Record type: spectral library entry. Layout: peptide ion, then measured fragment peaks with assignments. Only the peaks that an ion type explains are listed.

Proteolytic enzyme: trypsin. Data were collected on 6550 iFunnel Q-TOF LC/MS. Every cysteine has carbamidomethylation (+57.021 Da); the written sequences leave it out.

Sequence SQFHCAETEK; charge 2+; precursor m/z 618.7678
60.044 21 a1
74.060 7 imm T
84.080 19 imm K-NH3
102.055 20 imm E
110.071 40 imm H
120.080 10 imm F
129.101 37 y1-H2O
130.086 25 y1-NH3
147.112 52 y1
198.088 8 b2-H2O
199.070 10 b2-NH3
216.098 100 b2
258.144 13 y2-H2O
276.155 15 y2
363.167 9 b3
377.203 19 y3
437.690 19 y7^2
472.229 12 a4
500.224 14 b4
506.242 9 y4
511.224 26 y8^2
566.744 16 y9-NH3^2
577.280 16 y5
609.763 17 precursor-H2O^2
731.294 6 b6
737.313 35 y6
860.333 12 b7
874.372 34 y7
961.381 6 b8
1021.439 31 y8
1090.419 9 b9
How sure: 99%

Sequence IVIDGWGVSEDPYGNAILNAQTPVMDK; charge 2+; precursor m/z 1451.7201
70.064 8 imm P
72.080 9 imm V
86.096 32 imm L/I
129.101 10 y1-H2O
147.112 9 y1
213.160 15 b2
262.140 10 y2
393.178 27 y3
441.271 10 b4
571.285 23 y5-H2O
589.299 100 y5
656.372 8 a6
684.368 22 b6
690.347 48 y6
727.377 16 y14-H2O^2
741.393 11 b7
812.468 10 a8
818.407 16 y7
840.457 33 b8
889.442 22 y8
927.490 8 b9
1003.486 32 y9
1038.523 12 b10-H2O
1056.530 10 b10
1116.568 32 y10
1171.556 20 b11
1229.648 12 y11
1231.582 8 y23^2
1300.677 8 y12
1443.216 10 precursor-NH3^2
1471.754 13 y14
How sure: 99%

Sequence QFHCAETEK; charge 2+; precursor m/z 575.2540
74.059 9 imm T
84.044 8 imm E-H2O
84.080 35 imm K-NH3
101.071 7 a1
102.054 26 imm E
110.071 69 imm H
120.081 6 imm F
129.102 100 y1-H2O
130.087 37 y1-NH3
147.113 57 y1
248.138 24 a2
258.122 16 b2-H2O
258.142 20 y2-H2O
276.131 8 b2
276.154 13 y2
377.203 21 y3
378.152 6 b6-H2O^2
396.166 18 b3-NH3
413.192 12 b3
437.690 39 y7^2
498.174 10 int(HCAE)
506.247 6 y4
511.220 13 y8^2
556.196 7 b4-NH3
566.248 57 precursor-H2O^2
566.745 94 precursor-NH3^2
577.283 28 y5
627.231 7 b5-NH3
737.312 26 y6
755.292 6 b6-H2O
756.278 10 b6-NH3
857.330 5 b7-NH3
874.372 22 y7
985.379 6 b8-H2O
986.365 5 b8-NH3
How sure: 99%